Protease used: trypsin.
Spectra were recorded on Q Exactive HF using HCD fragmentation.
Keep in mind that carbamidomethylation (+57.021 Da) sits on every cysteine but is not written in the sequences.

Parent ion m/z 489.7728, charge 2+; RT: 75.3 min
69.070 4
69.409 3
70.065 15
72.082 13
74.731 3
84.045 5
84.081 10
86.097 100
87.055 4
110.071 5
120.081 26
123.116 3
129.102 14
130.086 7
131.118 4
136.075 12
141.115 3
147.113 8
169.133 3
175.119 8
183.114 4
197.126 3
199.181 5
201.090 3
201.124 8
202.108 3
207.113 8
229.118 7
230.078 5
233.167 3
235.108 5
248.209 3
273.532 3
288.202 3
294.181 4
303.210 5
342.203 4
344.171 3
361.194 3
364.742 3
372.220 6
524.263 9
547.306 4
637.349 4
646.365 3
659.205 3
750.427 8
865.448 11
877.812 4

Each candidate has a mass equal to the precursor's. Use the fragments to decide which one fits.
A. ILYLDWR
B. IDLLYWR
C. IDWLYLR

Result: B, IDLLYWR. Count of matched b and y ions: 3 for A, 8 for B and 5 for C.

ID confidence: 0.99
Peaks accounted for: 86.097 = Imm-L/I | 136.075 = Imm-Y | 865.448 = y6 | 524.263 = y3 | 750.427 = y5 | 175.119 = y1 | 201.124 = a2 | 229.118 = b2 | 342.203 = b3 | 637.349 = y4 | 361.194 = y2 | 344.171 = y2-NH3